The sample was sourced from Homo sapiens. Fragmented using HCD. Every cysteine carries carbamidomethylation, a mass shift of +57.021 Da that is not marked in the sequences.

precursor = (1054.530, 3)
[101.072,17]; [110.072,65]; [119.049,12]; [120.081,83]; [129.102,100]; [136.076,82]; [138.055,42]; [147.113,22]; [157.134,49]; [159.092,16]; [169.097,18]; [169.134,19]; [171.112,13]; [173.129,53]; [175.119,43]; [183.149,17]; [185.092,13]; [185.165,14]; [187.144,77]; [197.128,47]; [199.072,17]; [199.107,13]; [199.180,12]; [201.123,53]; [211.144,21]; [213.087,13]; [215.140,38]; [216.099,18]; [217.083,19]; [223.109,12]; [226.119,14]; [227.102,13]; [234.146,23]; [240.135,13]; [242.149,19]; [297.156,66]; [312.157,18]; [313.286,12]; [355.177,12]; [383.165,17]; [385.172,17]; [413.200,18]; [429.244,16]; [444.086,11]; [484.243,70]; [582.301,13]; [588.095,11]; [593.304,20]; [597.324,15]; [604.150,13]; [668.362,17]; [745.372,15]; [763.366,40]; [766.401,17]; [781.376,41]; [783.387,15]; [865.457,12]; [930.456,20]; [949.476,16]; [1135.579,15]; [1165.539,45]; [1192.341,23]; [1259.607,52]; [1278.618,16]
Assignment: ASSHPLSTPASEINTPAQISELFDAISYSK
ID confidence: confident
Next best: none in contention
Modifications: none
Explained intensity: 62%
Protein match: Aminopeptidase N (ANPEP, P15144)
Position in protein: 450-479
Taxon: Homo sapiens
Neutral mass: 3160.568 Da
Fragment assignments:
Imm-Q 101.072
Imm-H 110.072
Imm-F 120.081
y1-H2O 129.102
Imm-Y 136.076
y1 147.113
internal PA 169.097
internal LS-CO 173.129
internal PL-CO 183.149
internal SE-H2O 199.072
y3++ 199.107
internal LS 201.123
internal PL 211.144
internal NT 216.099
internal SE 217.083
y2 234.146
internal QI 242.149
b6++ 297.156
b4 383.165
internal PASE 385.172
y4 484.243
b6 593.304
y5 597.324
y6 668.362
b8-H2O 763.366
b8 781.376
y7 783.387
y8 930.456
b10 949.476
b12 1165.539
y11 1259.607
b13 1278.618